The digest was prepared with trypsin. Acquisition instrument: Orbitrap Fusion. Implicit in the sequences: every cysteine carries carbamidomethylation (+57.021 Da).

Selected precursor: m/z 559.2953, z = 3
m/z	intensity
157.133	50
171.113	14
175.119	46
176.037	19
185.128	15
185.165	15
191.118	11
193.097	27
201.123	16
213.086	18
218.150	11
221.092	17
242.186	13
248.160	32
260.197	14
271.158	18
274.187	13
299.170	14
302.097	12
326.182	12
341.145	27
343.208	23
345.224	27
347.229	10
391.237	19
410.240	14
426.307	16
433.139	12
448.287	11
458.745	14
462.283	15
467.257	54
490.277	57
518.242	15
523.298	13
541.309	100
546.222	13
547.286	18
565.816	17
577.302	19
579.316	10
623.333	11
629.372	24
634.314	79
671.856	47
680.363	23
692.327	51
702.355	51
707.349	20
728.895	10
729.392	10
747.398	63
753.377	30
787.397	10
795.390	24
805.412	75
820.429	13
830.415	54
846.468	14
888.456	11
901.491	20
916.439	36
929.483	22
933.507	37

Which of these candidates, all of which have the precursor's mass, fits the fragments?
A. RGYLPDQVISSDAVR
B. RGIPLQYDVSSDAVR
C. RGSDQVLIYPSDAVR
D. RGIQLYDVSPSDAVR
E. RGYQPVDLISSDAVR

Candidate A, RGYLPDQVISSDAVR.

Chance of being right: 99%
Fragment ions:
175.119	y1
274.187	y2
341.145	int PDQ
345.224	y3
462.283	a4
490.277	b4
547.286	y5
634.314	y6
702.355	b6
729.392	y7-18
747.398	y7
830.415	b7
846.468	y8
901.491	a8
929.483	b8